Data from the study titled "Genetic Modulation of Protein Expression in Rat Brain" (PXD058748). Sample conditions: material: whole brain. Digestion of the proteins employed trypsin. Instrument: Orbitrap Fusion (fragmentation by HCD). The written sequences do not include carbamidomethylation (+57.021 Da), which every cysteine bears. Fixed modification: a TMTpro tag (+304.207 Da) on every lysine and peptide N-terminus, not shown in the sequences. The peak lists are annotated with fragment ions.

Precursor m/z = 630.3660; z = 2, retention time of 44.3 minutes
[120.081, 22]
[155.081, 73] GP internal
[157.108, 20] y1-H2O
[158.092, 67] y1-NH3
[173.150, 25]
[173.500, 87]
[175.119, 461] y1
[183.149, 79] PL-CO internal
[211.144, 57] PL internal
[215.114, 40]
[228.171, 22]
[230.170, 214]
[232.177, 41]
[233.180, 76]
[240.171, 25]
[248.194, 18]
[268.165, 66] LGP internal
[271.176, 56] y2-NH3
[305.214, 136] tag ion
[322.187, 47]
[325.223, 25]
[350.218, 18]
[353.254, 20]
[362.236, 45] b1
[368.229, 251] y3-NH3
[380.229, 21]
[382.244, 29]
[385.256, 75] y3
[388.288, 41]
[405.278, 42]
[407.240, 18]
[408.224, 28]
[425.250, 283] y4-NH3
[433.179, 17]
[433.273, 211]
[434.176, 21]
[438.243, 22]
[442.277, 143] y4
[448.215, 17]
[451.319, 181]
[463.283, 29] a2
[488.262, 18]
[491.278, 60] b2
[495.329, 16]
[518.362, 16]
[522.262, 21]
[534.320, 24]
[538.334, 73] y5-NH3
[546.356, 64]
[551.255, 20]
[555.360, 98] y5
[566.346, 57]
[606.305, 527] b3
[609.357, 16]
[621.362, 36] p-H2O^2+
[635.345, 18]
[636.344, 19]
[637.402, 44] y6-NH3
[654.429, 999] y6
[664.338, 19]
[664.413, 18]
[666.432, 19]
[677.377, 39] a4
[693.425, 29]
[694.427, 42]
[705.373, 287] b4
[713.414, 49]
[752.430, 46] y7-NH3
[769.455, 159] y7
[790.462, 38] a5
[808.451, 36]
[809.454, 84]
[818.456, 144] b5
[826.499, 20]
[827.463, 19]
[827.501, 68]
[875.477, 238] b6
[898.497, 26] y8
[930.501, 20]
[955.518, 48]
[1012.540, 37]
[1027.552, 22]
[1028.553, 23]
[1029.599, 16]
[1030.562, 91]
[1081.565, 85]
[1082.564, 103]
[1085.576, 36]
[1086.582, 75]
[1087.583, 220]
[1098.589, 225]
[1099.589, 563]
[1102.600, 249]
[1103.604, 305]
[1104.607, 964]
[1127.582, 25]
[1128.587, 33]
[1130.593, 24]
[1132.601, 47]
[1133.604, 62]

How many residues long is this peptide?
Length: 9 residues.

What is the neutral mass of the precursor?
(m/z − 1.00728) × 2 = 1258.717 Da.

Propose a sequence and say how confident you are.
GEDVLGPLR
Certainty: 99%

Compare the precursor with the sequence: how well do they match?
Theoretical m/z = 630.3676, thus error = -2.5 ppm.

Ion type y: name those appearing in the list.
y1, y3, y4, y5, y6, y7 and y8.

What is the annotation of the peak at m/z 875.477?
m/z 875.477 is labelled b6, which refers to the first 6 residues (GEDVLG), charge 1+.